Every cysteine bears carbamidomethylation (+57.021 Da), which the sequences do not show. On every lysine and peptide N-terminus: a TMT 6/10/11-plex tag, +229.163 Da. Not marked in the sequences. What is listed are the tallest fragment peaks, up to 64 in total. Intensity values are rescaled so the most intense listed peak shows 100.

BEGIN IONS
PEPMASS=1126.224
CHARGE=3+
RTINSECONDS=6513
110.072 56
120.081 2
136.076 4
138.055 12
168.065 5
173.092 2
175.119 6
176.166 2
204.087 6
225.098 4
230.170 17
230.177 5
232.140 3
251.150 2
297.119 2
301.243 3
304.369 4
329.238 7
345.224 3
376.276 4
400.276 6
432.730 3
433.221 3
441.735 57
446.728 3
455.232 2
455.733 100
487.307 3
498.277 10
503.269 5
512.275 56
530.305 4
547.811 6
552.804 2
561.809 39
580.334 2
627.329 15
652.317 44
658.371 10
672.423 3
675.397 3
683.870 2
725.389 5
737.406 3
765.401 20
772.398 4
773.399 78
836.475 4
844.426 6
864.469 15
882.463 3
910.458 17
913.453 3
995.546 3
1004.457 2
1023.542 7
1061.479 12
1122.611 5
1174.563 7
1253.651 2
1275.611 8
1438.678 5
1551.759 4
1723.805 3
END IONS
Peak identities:
110.072: immonium H
136.076: immonium Y
173.092: int TA
175.119: y1
230.170: cleaved tag
232.140: y2
251.150: int HL
301.243: a1
329.238: b1
345.224: y3
400.276: b2
446.728: b7-H2O++
455.733: b7++
487.307: b3
503.269: b8-H2O++
512.275: b8++
530.305: y5
552.804: b9-H2O++
561.809: b9++
627.329: b10++
658.371: b5
683.870: b11++
725.389: b12-H2O++
773.399: b6
844.426: y8
882.463: a7
910.458: b7
913.453: b16++
995.546: a8
1004.457: y9
1023.542: b8
1061.479: y10
1122.611: b9
1174.563: y11
1253.651: b10
1275.611: y12
1438.678: y13
1551.759: y14
1723.805: y16
Top candidate: VASGNDHLVMLTADGDLYTLGCGEQGQLGR (prob. 99%)
Modifications: only the fixed ones
Molecular formula: C139[13C]4H231N40[15N]O49S2
Share of listed intensity explained: 70%
Cleavages seen: 22 of 29
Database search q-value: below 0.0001
Source protein: Regulator of chromosome condensation (RCC1, P18754)
Location: 177-206
Species: Homo sapiens

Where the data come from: Taxonomy: Homo sapiens. Experimental condition: run type: fraction series; material: cells; fraction: 3. For digestion, trypsin was used. Instrument and fragmentation method: Q Exactive HF, HCD.